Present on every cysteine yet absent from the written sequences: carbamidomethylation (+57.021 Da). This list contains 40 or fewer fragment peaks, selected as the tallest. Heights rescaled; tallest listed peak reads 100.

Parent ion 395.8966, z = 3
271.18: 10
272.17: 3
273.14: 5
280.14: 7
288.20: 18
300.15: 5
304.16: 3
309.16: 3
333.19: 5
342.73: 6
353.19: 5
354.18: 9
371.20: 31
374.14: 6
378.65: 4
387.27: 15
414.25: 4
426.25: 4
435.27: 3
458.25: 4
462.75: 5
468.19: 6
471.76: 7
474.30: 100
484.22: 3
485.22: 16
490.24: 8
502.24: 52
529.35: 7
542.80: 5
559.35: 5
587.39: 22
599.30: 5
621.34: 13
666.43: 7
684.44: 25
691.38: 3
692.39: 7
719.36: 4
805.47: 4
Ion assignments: 288.20 y2 +LR; 387.27 y3 +V; 474.30 y4 +S; 587.39 y5 +L; 684.44 y6 +P; 342.73 y6 2+; 371.20 b3 +KNQ; 502.24 b4 +M; 599.30 b5 +P; 300.15 b5 2+; 271.18 y2-NH3; 666.43 y6-H2O; 353.19 b3-H2O; 354.18 b3-NH3; 485.22 b4-NH3
Candidate: KNQMPLSVLR - secure
Modifications: none; Elemental formula: C51H92N16O14S; Calculated mass: 1184.6700 Da; Intensity explained: 72%; Bond coverage: 6 of 9; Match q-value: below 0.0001; Observed mass: 1184.668 Da

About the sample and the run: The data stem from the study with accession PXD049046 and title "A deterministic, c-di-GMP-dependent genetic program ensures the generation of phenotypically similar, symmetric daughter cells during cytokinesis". The sample was taken from Myxococcus xanthus. Recorded for this sample: material: cells; treatment: biotin 100 µM and cephalexin 35 µg/ml; time: 4 h; medium: 1% CTT liquid medium; extract: streptavidin enrichment of biotinylated proteins, on-bead tryptic digest. Proteolysis: trypsin. The mass spectrometer used was Orbitrap Exploris 480, with HCD as the fragmentation method.